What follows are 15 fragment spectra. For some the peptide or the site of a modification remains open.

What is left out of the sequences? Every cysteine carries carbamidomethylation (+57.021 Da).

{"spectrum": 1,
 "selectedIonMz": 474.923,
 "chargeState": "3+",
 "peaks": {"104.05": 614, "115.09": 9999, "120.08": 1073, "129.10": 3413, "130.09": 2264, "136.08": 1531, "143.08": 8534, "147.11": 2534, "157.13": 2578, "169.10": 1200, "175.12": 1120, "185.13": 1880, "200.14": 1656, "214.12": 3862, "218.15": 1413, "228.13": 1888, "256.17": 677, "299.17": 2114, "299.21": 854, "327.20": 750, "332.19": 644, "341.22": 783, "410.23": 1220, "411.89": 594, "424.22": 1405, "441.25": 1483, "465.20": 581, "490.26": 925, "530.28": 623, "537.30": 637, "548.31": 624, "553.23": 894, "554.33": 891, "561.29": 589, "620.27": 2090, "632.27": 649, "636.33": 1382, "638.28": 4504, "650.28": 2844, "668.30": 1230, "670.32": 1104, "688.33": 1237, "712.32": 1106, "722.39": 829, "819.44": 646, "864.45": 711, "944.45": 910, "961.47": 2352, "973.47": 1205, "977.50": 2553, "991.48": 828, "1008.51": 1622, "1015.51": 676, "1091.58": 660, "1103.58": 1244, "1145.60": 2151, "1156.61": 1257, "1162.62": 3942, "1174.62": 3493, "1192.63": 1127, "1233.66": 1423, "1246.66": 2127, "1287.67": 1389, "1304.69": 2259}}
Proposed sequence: unassigned

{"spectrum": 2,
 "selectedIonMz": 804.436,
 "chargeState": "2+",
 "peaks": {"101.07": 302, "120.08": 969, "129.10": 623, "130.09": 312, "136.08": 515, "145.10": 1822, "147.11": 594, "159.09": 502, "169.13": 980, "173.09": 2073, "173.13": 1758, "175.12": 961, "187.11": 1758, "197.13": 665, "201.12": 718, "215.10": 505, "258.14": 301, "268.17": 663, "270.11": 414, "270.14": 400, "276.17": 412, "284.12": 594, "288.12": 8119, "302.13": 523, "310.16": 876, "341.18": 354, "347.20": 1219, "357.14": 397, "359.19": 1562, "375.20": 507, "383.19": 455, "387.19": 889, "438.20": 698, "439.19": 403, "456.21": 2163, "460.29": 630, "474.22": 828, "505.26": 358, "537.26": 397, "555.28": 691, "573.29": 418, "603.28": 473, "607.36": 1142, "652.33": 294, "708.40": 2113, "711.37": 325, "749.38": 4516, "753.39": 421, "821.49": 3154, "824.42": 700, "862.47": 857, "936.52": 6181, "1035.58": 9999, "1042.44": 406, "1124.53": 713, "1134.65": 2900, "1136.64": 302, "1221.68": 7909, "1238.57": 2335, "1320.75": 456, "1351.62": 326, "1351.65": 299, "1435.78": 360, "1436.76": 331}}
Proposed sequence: no confident match

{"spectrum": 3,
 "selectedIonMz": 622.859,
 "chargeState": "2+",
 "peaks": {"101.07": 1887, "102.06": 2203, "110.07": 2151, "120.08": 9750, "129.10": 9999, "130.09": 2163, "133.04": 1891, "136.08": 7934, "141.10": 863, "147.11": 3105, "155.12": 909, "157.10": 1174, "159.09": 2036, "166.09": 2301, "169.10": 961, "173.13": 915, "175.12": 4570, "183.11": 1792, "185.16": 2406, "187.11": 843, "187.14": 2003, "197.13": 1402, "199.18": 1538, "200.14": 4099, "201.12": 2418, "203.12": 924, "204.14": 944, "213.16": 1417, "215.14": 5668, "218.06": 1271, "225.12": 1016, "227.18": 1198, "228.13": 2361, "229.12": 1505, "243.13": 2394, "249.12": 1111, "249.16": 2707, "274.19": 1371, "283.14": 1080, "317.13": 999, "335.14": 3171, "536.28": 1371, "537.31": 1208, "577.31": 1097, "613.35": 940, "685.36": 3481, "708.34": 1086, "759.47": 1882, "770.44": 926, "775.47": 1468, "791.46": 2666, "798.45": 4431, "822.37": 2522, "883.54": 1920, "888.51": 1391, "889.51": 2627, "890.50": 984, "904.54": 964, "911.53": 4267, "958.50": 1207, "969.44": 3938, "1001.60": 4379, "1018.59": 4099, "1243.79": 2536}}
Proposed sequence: ELLNSTLDIVK (fair, 70%)
Fragment annotation:
y1-H2O	129.10
a2	215.14
y1	147.11
y8	889.51
b2	243.13
a1	102.06
y1-NH3	130.09
y7	775.47
b2-H2O	225.12

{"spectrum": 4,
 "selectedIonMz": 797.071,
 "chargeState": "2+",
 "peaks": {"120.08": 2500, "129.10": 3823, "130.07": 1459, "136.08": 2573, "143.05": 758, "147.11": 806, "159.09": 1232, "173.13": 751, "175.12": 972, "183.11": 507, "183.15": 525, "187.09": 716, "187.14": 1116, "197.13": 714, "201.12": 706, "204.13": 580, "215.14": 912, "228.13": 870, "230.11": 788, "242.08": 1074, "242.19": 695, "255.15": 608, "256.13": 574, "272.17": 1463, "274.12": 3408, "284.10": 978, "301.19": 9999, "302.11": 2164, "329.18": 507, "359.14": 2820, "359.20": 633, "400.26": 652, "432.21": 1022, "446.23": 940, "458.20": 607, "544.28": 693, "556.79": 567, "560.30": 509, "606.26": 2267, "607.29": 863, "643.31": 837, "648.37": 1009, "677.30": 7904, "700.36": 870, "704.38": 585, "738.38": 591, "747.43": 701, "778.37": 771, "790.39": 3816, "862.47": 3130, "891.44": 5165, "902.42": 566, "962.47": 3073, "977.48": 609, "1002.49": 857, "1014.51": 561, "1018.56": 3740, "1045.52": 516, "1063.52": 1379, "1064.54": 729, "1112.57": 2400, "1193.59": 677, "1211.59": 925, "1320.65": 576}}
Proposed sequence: no peptide assigned

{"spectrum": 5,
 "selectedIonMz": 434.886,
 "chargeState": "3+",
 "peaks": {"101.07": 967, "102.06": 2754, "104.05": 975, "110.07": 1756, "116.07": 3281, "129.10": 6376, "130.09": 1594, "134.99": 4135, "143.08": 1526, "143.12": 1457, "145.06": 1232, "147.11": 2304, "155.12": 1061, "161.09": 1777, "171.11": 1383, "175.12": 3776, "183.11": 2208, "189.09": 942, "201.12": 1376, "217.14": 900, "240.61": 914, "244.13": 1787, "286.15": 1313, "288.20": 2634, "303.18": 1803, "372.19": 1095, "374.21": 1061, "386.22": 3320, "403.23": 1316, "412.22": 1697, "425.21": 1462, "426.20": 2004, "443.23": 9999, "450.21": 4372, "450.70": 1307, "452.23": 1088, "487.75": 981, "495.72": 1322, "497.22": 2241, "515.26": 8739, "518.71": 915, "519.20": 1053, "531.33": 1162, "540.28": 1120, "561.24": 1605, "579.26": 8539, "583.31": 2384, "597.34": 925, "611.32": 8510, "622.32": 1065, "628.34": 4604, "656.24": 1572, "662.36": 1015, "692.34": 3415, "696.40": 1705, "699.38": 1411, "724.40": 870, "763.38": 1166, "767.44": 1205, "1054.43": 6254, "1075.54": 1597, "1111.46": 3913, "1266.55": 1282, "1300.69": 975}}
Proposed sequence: unknown

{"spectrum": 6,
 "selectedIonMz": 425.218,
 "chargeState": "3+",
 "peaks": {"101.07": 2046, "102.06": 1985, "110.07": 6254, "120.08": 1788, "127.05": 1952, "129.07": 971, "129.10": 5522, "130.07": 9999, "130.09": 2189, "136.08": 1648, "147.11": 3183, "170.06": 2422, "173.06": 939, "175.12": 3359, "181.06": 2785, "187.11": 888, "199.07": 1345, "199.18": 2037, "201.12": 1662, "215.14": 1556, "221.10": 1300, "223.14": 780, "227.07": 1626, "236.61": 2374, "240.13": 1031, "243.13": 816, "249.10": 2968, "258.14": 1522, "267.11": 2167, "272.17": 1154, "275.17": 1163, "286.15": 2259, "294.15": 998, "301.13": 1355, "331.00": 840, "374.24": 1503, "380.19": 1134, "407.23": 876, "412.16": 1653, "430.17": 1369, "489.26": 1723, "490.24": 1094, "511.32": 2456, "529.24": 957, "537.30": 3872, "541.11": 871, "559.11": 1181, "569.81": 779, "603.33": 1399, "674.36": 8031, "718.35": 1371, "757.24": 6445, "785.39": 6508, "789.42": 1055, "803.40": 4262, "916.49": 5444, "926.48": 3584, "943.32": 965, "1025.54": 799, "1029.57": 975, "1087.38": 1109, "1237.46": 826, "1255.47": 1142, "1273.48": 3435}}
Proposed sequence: EDLIEHYVQK (firm, 99%)
Fragment annotation:
y5	674.36
y6-H2O	785.39
immonium H	110.07
y1-H2O	129.10
y7	916.49
y6	803.40
y4	537.30
y1	147.11
y1-NH3	130.09
immonium Q	101.07
a1	102.06
int(EHY-H2O)	412.16
immonium Y	136.08
b2-H2O	227.07
y2-NH3	258.14
y3	374.24
int(EHY)	430.17
y2	275.17
int(IEH)	380.19
y8	1029.57
int(EHYV)	529.24

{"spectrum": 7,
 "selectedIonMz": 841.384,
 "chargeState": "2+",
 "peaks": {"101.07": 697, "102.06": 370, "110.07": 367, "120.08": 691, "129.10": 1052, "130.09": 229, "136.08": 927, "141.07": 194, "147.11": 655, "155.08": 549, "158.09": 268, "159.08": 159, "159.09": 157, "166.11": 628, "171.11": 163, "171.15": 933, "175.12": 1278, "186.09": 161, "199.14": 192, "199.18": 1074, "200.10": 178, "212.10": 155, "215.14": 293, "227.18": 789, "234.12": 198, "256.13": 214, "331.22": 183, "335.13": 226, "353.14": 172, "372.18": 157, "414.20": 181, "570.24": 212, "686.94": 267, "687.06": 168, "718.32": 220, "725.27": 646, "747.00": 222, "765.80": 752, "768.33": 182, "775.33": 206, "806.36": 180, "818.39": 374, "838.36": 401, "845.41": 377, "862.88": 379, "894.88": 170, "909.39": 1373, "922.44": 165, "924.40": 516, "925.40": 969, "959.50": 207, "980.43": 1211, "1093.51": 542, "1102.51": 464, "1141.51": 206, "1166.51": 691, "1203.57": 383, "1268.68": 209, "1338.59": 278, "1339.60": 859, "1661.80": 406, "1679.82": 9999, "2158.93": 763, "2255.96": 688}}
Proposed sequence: unknown

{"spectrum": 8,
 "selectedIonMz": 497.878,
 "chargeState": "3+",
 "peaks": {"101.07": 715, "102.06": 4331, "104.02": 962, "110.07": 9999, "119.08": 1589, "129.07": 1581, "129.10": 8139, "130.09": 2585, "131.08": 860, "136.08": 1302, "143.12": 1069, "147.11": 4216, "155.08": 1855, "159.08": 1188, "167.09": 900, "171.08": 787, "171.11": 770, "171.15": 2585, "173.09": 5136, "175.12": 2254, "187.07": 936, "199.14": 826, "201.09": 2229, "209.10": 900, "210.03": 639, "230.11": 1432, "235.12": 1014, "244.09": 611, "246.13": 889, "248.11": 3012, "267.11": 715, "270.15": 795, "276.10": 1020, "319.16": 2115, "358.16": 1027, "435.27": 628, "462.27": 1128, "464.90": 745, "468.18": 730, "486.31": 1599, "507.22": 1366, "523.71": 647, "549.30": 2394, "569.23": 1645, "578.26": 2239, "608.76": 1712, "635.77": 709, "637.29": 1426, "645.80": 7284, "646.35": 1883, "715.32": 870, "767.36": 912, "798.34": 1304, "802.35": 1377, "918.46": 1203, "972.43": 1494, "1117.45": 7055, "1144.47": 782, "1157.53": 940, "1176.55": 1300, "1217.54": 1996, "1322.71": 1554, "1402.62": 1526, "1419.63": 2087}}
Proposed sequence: no reliable match

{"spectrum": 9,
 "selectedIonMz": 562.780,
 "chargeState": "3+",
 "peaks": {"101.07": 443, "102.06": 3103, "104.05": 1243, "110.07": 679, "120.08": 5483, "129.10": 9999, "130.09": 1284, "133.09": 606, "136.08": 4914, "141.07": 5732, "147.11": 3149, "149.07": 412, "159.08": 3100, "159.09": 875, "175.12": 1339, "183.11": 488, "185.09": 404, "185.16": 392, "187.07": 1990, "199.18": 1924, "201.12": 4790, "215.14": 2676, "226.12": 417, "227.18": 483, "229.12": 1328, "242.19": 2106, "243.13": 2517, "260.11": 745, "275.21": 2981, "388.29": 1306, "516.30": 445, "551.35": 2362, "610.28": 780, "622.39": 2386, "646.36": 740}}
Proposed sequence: no peptide assigned

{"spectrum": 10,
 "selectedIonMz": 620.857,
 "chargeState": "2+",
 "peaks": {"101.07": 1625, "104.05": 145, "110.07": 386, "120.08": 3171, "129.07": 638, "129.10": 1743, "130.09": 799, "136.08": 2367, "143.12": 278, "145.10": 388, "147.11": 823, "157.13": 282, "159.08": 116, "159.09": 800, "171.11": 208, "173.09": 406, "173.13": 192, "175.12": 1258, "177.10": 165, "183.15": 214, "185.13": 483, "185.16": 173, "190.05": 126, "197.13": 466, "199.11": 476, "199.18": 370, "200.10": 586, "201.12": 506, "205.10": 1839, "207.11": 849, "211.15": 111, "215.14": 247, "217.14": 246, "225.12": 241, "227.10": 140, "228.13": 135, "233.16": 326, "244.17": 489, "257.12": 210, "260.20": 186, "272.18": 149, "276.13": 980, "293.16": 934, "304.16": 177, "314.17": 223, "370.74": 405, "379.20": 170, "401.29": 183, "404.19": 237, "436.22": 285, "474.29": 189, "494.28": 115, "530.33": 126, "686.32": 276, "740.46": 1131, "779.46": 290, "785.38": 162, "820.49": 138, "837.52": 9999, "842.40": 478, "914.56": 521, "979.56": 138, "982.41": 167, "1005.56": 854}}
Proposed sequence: FGAQPPLELLR (good, 90%)
Fragment annotation:
y7	837.52
immonium F	120.08
b2	205.10
immonium Q	101.07
y1	175.12
y6	740.46
b3	276.13
int(GA)	129.07
int(AQ)	200.10
y6(2+)	370.74
b4	404.19
int(PL-CO)	183.15
int(GAQ)	257.12
y8-H2O(2+)	474.29
y3	401.29
a2	177.10
y7-NH3	820.49
y4	530.33
int(PL)	211.15

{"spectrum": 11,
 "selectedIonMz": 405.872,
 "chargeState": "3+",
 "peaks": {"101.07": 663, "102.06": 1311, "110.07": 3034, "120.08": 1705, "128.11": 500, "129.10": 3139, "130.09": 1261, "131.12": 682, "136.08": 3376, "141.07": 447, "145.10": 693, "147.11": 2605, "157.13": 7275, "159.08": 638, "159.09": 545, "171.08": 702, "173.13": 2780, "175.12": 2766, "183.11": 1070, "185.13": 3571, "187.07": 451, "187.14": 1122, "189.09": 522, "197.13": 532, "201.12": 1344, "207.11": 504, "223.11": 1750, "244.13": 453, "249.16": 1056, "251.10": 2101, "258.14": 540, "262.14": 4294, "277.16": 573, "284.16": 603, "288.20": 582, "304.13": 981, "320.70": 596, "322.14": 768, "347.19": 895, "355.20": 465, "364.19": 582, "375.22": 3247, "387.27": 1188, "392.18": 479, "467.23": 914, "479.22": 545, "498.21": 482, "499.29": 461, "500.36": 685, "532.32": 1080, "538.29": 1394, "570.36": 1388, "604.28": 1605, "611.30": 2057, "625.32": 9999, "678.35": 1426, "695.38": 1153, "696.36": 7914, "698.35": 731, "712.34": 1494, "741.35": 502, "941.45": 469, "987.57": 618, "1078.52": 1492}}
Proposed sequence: no confident match

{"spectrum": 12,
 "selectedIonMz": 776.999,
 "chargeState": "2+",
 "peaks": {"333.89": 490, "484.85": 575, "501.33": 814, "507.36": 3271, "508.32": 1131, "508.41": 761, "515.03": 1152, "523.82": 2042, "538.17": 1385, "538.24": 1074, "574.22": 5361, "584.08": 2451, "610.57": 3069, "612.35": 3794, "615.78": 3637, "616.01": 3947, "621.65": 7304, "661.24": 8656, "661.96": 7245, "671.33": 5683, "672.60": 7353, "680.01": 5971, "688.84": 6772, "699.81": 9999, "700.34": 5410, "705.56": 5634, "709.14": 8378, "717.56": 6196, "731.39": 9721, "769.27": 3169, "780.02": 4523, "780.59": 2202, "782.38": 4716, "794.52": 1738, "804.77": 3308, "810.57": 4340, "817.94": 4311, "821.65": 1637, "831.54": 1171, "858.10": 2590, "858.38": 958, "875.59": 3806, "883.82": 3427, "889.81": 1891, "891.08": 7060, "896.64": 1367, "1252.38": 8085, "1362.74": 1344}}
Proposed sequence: no peptide assigned

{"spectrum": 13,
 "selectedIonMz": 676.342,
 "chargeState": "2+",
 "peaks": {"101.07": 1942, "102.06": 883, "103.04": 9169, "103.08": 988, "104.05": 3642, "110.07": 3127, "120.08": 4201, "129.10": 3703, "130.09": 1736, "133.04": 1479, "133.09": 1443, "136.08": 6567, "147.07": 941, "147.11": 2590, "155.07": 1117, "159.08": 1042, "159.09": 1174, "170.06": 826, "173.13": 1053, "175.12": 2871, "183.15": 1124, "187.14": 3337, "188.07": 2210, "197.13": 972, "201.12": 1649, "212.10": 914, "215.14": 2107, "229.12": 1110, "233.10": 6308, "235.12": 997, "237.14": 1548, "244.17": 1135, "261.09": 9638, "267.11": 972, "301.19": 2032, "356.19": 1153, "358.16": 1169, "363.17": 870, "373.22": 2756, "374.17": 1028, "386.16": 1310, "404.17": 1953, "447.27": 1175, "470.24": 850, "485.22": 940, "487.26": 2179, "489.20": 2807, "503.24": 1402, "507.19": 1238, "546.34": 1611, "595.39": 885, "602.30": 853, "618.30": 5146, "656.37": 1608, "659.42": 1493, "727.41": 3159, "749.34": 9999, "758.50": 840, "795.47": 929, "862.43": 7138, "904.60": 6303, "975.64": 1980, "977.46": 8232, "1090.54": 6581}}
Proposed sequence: not identified

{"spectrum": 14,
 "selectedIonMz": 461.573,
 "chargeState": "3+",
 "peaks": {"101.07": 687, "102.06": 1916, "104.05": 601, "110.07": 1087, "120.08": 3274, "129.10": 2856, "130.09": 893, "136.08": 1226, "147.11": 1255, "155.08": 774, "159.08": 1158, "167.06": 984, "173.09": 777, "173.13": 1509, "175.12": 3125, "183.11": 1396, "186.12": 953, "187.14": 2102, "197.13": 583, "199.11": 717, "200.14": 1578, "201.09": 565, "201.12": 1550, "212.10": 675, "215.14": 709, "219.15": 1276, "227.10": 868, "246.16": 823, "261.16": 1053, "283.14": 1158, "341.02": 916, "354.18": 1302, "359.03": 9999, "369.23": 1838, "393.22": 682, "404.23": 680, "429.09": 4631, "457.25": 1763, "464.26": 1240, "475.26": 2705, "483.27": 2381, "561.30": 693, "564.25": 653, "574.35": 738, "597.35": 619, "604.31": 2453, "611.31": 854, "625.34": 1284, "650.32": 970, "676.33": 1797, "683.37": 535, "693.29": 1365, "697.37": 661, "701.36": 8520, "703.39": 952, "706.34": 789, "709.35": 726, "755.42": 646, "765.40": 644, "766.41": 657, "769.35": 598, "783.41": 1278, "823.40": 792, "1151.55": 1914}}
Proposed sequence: no peptide assigned

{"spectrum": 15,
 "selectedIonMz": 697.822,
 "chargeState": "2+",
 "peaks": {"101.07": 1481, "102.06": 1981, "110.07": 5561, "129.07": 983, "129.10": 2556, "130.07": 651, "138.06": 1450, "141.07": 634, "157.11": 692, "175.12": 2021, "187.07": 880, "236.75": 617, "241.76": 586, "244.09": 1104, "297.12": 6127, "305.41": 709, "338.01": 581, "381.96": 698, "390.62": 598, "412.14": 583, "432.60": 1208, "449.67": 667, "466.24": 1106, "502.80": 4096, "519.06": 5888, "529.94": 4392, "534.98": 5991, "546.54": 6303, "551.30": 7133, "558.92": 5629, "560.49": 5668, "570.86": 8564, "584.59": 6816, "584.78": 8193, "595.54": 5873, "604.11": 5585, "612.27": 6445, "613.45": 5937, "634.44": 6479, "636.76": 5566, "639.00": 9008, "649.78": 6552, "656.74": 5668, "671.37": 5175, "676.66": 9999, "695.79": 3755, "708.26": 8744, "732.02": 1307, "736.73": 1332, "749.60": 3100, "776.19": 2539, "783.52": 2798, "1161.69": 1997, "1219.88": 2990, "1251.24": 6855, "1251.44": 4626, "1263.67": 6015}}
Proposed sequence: no reliable match

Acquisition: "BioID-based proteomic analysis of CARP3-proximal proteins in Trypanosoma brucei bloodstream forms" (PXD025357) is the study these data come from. The specimen is from Trypanosoma brucei. The sample was digested using trypsin. Measured on Q Exactive. Peaks come from MaxQuant's processed lists, in which most multiply charged fragments are given as 1+.